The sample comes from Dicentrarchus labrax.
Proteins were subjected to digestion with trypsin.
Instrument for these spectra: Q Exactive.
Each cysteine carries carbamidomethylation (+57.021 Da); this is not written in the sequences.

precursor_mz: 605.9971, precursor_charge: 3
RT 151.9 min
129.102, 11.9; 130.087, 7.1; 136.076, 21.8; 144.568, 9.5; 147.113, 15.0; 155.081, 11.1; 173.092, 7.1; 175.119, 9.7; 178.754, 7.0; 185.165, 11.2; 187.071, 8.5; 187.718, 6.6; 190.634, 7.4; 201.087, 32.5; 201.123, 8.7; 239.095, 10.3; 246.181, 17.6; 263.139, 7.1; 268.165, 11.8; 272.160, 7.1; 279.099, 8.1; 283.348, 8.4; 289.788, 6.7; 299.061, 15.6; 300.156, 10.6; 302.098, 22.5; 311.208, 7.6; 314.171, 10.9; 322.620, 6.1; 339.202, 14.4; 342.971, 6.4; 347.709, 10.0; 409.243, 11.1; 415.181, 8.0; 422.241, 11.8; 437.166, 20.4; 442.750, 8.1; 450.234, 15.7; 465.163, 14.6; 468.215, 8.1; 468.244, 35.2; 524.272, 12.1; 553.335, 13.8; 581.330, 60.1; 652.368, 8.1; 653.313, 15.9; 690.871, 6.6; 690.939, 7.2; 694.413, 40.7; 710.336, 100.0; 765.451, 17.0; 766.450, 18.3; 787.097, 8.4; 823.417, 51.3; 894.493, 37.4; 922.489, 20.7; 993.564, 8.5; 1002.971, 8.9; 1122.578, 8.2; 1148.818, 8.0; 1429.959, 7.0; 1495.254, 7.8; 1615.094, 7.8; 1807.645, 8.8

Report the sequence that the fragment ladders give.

Given a precursor m/z of 605.9971 and a charge of 3+, the neutral mass equals 1814.969 Da.

The y series is read from the C-terminus and starts from water plus a proton (19.018):
y1 147.113: +128.095 = K
y2 246.181: +99.068 = V
y3 409.243: +163.062 = Y
y4 524.272: +115.029 = D
y5 653.313: +129.041 = E
y6 710.336: +57.023 = G
y7 823.417: +113.081 = L/I
y8 922.489: +99.072 = V
y10 1122.578: +200.089 = a gap that fits A + E (order open)
From the final y ion to the full peptide (MH+): 693.40 = an open gap

The b ladder begins at 1.007 (a proton) and is read from the N-terminus:
b2 155.081: +154.074 = a gap that fits G + P (order open)
b3 268.165: +113.084 = L/I
b4 339.202: +71.037 = A
b5 468.244: +129.042 = E
b6 581.330: +113.086 = L/I
b7 694.413: +113.083 = L/I
b8 765.451: +71.038 = A
b9 894.493: +129.042 = E
b10 993.564: +99.071 = V

Combined: <154.074>LAELLAEVLGEDYVK. These steps give only the mass of each gap. I and L are not distinguished.

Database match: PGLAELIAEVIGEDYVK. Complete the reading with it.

The gap of 154.074 is PG, calculated 154.074.
Whole peptide: calculated 1814.967 Da, measured 1814.969.

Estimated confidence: secure, 99%
Labelled peaks: 147.113 -> y1; 246.181 -> y2; 409.243 -> y3; 524.272 -> y4; 653.313 -> y5; 710.336 -> y6; 823.417 -> y7; 922.489 -> y8; 1122.578 -> y10; 155.081 -> b2; 268.165 -> b3; 339.202 -> b4; 468.244 -> b5; 581.330 -> b6; 694.413 -> b7; 765.451 -> b8; 894.493 -> b9; 993.564 -> b10; 129.102 -> y1-H2O; 130.087 -> y1-NH3; 450.234 -> b5-H2O; 311.208 -> a4; 553.335 -> a6; 173.092 -> int. AE-CO; 187.071 -> int. GE; 201.087 -> int. AE; 263.139 -> int. YV; 279.099 -> int. DY; 300.156 -> int. AEV; 302.098 -> int. GED; 314.171 -> int. LAE; 415.181 -> int. IGED; 465.163 -> int. GEDY; 136.076 -> immonium Y